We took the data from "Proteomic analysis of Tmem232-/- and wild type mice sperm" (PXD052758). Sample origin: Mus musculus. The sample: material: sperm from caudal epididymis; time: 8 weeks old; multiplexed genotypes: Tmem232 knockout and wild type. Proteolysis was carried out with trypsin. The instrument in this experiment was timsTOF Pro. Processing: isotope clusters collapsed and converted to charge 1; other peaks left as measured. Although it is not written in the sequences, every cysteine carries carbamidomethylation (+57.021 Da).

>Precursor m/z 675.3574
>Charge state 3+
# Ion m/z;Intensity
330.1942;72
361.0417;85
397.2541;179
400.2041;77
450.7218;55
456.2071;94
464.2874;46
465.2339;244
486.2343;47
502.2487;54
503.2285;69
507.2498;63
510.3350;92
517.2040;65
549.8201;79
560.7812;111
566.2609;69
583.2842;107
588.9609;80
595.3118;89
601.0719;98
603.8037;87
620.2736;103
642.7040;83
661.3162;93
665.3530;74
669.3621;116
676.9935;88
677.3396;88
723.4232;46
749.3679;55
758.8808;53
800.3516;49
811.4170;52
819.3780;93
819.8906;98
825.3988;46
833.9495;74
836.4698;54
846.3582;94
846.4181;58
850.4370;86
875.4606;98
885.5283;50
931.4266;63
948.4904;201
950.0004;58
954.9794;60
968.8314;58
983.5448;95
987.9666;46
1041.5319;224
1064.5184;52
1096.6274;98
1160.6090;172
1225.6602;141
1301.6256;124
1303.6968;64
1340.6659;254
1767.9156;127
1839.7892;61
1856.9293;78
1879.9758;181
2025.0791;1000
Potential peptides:
1. KETFVGHELFNPDIHLK | 0.90
Modifications: none
Chemical formula: C94H142N24O26
Monoisotopic mass: 2023.0527 Da
Share of listed intensity explained: 21%
Bonds covered: 7 of 16
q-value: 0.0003
Residues the ladder does not order: E2-H7, N11-D13, H15-K17
Annotation:
| m/z | ion |
|---|---|
| 397.2541 | y3 |
| 400.2041 | b7(2+) |
| 510.3350 | y4 |
| 669.3621 | precursor-H2O(3+) |
| 749.3679 | b13-NH3(2+) |
| 836.4698 | y7 |
| 875.4606 | y15-NH3(2+) |
| 948.4904 | y16(2+) |
| 983.5448 | y8 |
| 1041.5319 | b9 |
| 1096.6274 | y9 |
| 1225.6602 | y10 |